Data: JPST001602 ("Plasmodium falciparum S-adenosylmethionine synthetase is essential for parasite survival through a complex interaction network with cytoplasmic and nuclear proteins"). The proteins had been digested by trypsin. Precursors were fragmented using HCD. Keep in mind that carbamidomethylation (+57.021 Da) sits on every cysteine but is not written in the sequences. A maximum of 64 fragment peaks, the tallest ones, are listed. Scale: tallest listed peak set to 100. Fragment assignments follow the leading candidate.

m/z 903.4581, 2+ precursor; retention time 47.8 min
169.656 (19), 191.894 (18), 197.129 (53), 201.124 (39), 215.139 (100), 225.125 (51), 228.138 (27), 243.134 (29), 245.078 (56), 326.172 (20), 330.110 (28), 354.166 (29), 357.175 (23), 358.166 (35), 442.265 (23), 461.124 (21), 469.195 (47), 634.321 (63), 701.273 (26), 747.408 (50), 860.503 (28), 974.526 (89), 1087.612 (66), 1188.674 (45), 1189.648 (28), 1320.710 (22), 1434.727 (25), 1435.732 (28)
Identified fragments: 215.139: a2; 225.125: b2-H2O; 243.134: b2; 245.078: internal ED; 354.166: b3-H2O; 357.175: internal INE; 442.265: internal TINL; 469.195: b4-H2O; 634.321: y5; 701.273: b6-H2O; 747.408: y6; 860.503: y7; 974.526: y8; 1087.612: y9; 1188.674: y10; 1434.727: y12; 1435.732: y12 13C
Ranked matches:
1. ELEDMTINLINELMK | 99%
Modifications: none
Chemical formula: C77H132N18O27S2
Error: +3.6 ppm
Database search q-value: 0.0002
Precursor neutral mass: 1804.902 Da